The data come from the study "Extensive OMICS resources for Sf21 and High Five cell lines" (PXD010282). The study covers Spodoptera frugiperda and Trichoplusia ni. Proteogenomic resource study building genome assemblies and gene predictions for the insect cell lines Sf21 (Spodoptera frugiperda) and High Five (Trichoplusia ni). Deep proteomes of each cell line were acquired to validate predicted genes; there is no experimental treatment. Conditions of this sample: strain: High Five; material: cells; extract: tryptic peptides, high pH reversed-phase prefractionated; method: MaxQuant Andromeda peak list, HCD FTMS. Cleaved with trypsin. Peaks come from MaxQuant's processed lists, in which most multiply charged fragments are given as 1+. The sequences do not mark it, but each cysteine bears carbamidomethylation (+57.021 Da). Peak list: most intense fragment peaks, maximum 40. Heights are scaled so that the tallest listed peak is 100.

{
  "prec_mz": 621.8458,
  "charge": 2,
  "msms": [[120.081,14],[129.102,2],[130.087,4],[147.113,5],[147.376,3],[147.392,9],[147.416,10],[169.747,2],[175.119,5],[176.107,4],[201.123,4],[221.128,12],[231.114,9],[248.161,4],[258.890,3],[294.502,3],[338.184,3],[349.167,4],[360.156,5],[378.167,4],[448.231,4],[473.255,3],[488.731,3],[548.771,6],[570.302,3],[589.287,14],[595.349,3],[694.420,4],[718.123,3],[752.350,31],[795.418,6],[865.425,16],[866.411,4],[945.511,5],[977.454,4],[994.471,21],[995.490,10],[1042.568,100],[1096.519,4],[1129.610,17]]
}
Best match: ISPGGHVTFVTK (firm, 99%)
Modifications: none
Chemical formula: C57H91N15O16
Precursor mass error: +0.2 ppm
Bond coverage: 7 of 11
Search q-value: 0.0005
Neutral mass: 1241.677 Da
Residues whose order the peaks leave open: G4-H6, T8-V10
Identified fragments: 1042.568 y10; 1129.610 y11; 120.081 Imm-F; 147.113 y1; 945.511 y9; 248.161 y2; 201.123 b2; 130.087 y1-17; 694.420 y6; 448.231 int(PGGHV); 595.349 y5; 473.255 y9^2+; 338.184 int(HVT); 129.102 y1-18